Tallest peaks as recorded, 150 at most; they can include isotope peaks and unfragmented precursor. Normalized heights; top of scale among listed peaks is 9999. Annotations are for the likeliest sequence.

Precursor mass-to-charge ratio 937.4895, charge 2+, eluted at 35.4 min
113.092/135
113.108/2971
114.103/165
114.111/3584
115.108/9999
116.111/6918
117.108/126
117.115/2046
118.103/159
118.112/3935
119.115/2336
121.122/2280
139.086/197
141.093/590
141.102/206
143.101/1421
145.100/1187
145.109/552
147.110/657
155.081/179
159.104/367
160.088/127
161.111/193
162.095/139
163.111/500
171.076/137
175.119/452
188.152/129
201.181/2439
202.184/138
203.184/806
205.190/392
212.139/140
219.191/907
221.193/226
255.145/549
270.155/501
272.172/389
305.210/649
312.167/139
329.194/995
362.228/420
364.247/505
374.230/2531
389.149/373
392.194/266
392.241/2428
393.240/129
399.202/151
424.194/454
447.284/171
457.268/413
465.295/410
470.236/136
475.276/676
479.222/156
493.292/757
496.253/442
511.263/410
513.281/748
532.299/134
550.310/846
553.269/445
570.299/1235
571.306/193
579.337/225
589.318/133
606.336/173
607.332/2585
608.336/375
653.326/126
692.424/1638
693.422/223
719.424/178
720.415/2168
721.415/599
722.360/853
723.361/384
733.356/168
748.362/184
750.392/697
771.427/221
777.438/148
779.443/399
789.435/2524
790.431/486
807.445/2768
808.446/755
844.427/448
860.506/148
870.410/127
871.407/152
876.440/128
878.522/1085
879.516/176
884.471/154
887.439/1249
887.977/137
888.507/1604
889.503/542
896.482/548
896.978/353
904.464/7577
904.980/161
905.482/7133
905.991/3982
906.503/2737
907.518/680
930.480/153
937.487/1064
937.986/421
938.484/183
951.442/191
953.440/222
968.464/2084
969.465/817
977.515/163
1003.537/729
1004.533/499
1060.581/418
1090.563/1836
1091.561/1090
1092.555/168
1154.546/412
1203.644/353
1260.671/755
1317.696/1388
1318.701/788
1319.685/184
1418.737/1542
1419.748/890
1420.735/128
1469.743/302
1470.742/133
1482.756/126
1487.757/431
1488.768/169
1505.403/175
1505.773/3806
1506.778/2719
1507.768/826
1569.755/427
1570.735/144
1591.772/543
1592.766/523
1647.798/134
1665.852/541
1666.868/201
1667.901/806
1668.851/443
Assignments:
reporter ion: 113.108
reporter ion: 114.103
reporter ion: 114.111
reporter ion: 115.108
reporter ion: 116.111
reporter ion: 117.108
reporter ion: 117.115
reporter ion: 118.103
reporter ion: 118.112
reporter ion: 119.115
reporter ion: 121.122
y1: 175.119
y2-NH3: 255.145
y2: 272.172
whole tag: 305.210
y3-NH3: 312.167
y3: 329.194
a1: 364.247
int. M(ox)GPS: 389.149
b1: 392.241
y4-NH3: 399.202
a2: 465.295
b2-H2O: 475.276
b2: 493.292
y5-NH3: 496.253
y5: 513.281
b3-H2O: 532.299
b3: 550.310
y6-NH3: 553.269
y6: 570.299
y6 M+1: 571.306
a4: 579.337
b4-H2O: 589.318
b4: 607.332
b4 M+1: 608.336
a5: 692.424
a5 M+1: 693.422
b5: 720.415
b5 M+1: 721.415
y16-NH3 2+: 733.356
y8-CH4SO: 750.392
b6-H2O: 789.435
b6: 807.445
b6 M+1: 808.446
y9: 871.407
b7-H2O: 888.507
b7-H2O M+1: 889.503
y10-CH4SO: 904.464
p 2+: 937.487
p 2+ M+1: 937.986
p 2+ M+2: 938.484
y10-NH3: 951.442
y10: 968.464
y10 M+1: 969.465
b9: 1060.581
y12-CH4SO: 1090.563
y12-CH4SO M+1: 1091.561
y12-CH4SO M+2: 1092.555
y12: 1154.546
y13-CH4SO: 1203.644
y14-CH4SO: 1260.671
y16-CH4SO: 1418.737
y16-CH4SO M+1: 1419.748
y16: 1482.756
First choice: (itraq8)-STGGISVPGPM(ox)GPSGPR
Confidence in the match: high
Mods: an iTRAQ 8-plex tag on the N-terminus and oxidation on M11
Theoretical neutral mass: 1872.9671 Da
Mass error: -1.4 ppm
Share of listed intensity explained: 60%
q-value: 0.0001
Protein match: Collagen alpha-1(I) chain (COL1A1, P02452)
Protein's organism: Homo sapiens
Residues the ladder does not order: P10-M11, P13-S14

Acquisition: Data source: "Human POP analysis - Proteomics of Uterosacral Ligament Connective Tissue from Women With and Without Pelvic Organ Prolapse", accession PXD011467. The sample comes from Homo sapiens. Recorded for this sample: material: uterosacral ligament connective tissue. The digesting enzyme was trypsin. The spectra were recorded on Q Exactive.